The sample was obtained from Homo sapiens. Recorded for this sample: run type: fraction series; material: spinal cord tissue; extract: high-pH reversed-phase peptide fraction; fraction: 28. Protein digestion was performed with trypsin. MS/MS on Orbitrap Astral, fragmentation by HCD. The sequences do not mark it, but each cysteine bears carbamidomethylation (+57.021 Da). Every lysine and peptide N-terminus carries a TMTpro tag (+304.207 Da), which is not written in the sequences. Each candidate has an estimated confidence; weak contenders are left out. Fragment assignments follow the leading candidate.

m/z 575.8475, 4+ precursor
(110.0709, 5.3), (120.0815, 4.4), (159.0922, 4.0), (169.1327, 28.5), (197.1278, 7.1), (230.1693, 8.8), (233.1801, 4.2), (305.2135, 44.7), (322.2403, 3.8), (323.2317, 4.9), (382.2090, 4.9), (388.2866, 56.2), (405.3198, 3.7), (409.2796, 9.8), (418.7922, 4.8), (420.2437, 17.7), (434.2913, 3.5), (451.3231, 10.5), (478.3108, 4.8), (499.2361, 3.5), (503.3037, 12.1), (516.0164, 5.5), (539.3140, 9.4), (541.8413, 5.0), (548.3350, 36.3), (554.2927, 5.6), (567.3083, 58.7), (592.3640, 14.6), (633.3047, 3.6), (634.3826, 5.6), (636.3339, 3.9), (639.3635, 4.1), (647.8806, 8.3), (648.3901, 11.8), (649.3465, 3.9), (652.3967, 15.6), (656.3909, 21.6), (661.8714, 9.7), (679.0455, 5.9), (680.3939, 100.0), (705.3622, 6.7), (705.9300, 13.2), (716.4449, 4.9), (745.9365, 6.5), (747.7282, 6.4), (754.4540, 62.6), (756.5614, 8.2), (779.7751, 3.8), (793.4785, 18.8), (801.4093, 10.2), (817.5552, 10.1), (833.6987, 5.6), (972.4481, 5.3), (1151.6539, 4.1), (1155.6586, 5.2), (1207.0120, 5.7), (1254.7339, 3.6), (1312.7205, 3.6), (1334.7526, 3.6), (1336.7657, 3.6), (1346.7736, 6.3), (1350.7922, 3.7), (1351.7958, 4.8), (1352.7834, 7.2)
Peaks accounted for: 680.3939 (b3); 754.4540 (y10²⁺); 567.3083 (b2); 305.2135 (whole tag); 169.1327 (internal-PV-CO); 656.3909 (y8²⁺); 793.4785 (b4); 420.2437 (b1); 652.3967 (a3); 592.3640 (y7²⁺); 705.9300 (y9²⁺); 503.3037 (y10³⁺); 451.3231 (y1); 817.5552 (y4); 409.2796 (y4²⁺); 539.3140 (a2); 647.8806 (y8-NH3²⁺); 197.1278 (internal-PV); 745.9365 (y10-NH3²⁺); 1346.7736 (b9); 554.2927 (internal-PVQTQ); 110.0709 (imm H); 541.8413 (y6²⁺); 120.0815 (imm F); 434.2913 (y1-NH3)
Candidate: DFLIPVQTQHPIRK (very strong, 99%)
PTMs: only the fixed ones; Formula: C94[13C]14H176N24[15N]4O26; Precursor mass error: -2.3 ppm; Share of listed intensity explained: 63%; Protein: Glucose-6-phosphate isomerase (GPI, P06744); Protein's organism: Homo sapiens; Order not shown by the fragments: P11-R13